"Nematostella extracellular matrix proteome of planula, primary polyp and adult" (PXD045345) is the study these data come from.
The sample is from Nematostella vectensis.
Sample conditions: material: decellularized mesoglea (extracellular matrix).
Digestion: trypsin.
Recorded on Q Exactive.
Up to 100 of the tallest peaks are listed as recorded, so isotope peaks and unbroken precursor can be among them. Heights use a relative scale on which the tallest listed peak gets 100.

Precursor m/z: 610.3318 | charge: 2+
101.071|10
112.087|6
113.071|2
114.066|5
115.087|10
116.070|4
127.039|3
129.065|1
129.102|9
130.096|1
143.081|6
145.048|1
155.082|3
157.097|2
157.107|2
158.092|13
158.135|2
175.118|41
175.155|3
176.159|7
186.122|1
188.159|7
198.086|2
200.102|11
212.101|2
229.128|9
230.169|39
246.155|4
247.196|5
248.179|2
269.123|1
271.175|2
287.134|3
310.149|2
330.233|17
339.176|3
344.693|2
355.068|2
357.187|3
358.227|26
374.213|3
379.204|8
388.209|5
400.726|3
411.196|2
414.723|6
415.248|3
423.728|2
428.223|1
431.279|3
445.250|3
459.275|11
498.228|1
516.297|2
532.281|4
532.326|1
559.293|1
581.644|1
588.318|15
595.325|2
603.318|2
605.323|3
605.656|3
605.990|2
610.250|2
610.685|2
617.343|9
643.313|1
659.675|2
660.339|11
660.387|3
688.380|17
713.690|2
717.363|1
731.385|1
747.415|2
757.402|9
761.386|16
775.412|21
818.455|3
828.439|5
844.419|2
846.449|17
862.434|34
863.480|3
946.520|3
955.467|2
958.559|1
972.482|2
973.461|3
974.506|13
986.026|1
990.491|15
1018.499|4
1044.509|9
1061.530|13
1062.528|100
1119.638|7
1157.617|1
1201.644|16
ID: [TMT6plex]-QTTGASAQAR, 99%
PTMs: a TMT 6/10/11-plex tag on the N-terminus
Formula: C46[13C]4H87N16[15N]O18
Theoretical neutral mass: 1218.6520 Da
Explained intensity: 53%
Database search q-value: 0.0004
From protein: Protein HTATIP2 (NEMVEDRAFT_v1g244837, A7SF50)
Protein positions: 225-234
Species: Nematostella vectensis
Precursor neutral mass: 1218.649 Da
Ion assignments:
y1: 175.118
intact tag: 230.169
y9: 862.434
b1: 358.227
b6: 775.412
b7: 846.449
a1: 330.233
b5: 688.380
y8: 761.386
y1-NH3: 158.092
b8: 974.506
internal AQ: 200.102
b2: 459.275
y7: 660.339
Q immonium: 101.071
y2-NH3: 229.128
b6-H2O: 757.402
b4: 617.343
R-NH3 immonium: 112.087
b7-H2O: 828.439
y2: 246.155
y5: 532.281
internal SAQ: 287.134
y3-NH3: 357.187
y3: 374.213
a7: 818.455
a5: 660.387
a2: 431.279
y4: 445.250
y6: 603.318
a6: 747.415
y9-H2O: 844.419
y1-H2O: 157.107
y7-NH3: 643.313
internal GA: 129.065
y4-NH3: 428.223
internal SAQ-H2O: 269.123
a3: 532.326